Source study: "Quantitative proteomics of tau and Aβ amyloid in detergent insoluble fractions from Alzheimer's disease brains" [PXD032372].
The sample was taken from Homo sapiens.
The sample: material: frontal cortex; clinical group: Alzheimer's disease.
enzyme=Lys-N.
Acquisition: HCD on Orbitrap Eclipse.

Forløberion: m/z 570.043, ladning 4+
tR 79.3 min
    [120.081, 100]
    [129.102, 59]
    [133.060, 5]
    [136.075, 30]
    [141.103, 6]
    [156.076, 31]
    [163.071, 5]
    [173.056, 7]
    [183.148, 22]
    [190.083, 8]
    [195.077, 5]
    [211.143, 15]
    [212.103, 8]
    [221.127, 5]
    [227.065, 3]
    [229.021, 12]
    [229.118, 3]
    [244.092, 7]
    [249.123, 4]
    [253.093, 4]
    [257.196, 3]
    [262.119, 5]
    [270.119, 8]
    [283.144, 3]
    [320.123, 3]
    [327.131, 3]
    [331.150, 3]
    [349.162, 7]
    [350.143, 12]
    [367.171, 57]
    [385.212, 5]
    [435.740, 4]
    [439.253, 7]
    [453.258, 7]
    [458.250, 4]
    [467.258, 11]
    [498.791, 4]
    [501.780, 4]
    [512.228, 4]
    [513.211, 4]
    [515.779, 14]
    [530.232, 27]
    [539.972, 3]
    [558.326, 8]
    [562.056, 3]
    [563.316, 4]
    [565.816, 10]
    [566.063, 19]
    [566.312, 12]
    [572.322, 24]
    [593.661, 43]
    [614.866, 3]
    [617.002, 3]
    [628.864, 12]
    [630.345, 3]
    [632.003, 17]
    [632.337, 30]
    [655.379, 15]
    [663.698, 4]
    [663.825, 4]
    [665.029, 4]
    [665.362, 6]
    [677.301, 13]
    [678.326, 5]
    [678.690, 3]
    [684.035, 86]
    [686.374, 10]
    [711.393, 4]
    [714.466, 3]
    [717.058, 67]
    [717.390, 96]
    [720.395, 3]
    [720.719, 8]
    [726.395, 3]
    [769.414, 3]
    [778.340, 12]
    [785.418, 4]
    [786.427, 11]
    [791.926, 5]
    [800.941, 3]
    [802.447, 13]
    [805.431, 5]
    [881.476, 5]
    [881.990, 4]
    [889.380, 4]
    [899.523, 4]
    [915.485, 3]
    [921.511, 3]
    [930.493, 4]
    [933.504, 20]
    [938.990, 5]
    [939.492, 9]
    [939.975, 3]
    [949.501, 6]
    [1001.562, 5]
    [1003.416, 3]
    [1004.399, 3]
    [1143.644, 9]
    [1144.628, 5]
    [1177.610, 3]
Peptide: KKLGTEEFPLIDQTFYPNH
Assignment confidence: 0.99
Explained intensity: 48%
Source protein: Synapsin-1 (SYN1, P17600)
Residues: 237-255
Fragment assignments: imm. F (120.08) | b2++ (129.10) | imm. Y (136.08) | y1 (156.08) | internal PL-CO (183.15) | internal PL (211.14) | internal PN (212.10) | internal TF-CO (221.13) | internal ID (229.12) | internal DQ (244.09) | internal TF (249.12) | y2-NH3 (253.09) | b2 (257.20) | y2 (270.12) | y3-H2O (349.16) | y3-NH3 (350.14) | y3 (367.17) | b7-NH3++ (385.21) | internal PLID (439.25) | b8-H2O++ (458.25) | b8++ (467.26) | y4-NH3 (513.21) | b9++ (515.78) | y4 (530.23) | b10-H2O++ (563.32) | b10++ (572.32) | b11++ (628.86) | y11-H2O++ (663.83) | y5 (677.30) | b12++ (686.37) | b7-NH3 (769.41) | y6 (778.34) | b7 (786.43) | b14-H2O++ (791.93) | b14++ (800.94) | y7-NH3 (889.38) | b8-H2O (915.49) | b8 (933.50) | y8-H2O (1003.42) | y8-NH3 (1004.40) | b10 (1143.64)